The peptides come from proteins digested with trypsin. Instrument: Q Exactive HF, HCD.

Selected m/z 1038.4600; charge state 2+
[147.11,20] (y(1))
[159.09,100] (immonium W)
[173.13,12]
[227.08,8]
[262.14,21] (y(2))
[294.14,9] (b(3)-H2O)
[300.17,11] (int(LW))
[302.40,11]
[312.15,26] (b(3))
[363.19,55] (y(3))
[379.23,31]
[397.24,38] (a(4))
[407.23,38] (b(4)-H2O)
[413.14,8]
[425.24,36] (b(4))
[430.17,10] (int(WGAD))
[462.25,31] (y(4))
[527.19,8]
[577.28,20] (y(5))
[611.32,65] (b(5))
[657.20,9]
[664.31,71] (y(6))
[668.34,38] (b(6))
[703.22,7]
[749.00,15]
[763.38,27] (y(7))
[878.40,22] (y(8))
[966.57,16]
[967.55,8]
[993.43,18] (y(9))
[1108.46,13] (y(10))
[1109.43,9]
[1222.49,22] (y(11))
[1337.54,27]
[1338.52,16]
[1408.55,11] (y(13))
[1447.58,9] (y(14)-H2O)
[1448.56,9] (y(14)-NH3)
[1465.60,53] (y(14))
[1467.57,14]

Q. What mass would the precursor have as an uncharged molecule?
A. In daltons, 2074.905, from (m/z − 1.00728) × 2.

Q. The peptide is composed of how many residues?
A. 19 residues long.

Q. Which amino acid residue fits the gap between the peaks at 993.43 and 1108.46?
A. Delta = 115.03; match: aspartate (D) (residue mass 115.03).

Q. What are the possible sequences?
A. (pyro)-QLSLWGADNDDDVSDVTDK - high

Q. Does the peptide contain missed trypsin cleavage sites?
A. Zero missed sites.